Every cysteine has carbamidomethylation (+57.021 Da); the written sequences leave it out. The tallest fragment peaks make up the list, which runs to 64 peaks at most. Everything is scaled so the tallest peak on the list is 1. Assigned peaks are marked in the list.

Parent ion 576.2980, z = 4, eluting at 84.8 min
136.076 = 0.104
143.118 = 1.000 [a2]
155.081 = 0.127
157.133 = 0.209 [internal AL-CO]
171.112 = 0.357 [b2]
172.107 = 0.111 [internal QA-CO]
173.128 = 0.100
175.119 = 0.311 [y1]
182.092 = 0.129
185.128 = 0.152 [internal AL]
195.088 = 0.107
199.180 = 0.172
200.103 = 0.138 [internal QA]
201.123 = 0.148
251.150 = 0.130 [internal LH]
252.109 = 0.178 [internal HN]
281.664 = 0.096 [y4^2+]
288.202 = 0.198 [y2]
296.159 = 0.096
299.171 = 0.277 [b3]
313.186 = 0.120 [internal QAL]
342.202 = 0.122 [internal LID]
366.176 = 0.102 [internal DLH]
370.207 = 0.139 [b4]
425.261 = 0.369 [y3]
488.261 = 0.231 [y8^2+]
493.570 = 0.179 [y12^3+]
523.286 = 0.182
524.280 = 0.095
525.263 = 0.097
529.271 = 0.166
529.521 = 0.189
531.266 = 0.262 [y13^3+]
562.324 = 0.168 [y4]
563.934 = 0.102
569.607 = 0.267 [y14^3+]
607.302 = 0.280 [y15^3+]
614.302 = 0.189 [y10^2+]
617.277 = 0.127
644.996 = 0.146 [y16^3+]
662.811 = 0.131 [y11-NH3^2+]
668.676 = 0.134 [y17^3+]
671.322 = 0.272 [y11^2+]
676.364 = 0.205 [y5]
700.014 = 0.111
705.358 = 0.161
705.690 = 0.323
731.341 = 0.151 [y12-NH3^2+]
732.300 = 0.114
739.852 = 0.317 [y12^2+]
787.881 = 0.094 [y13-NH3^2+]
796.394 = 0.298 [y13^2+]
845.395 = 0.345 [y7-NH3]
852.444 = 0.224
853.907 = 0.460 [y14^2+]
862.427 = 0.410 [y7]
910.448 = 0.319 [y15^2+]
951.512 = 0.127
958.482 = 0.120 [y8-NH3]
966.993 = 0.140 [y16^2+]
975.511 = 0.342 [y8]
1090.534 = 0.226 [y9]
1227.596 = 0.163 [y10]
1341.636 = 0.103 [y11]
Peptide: AVQALIDLHNHDLGENHHLR
Match confidence: 99%
Alternatives: none in contention
Calculated monoisotopic mass: 2301.1727 Da
Mass error: -4.2 ppm
Cleavages seen: 17 of 19
Protein's organism: Homo sapiens
Precursor neutral mass: 2301.163 Da
Residues the ladder does not order: A1-V2, G14-E15

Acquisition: The origin of the sample is Homo sapiens. Experimental condition: run type: fraction series; strain: HEK293; material: cells; dose: 250 µg peptide; fraction: 06. The peptide ions were fragmented by HCD.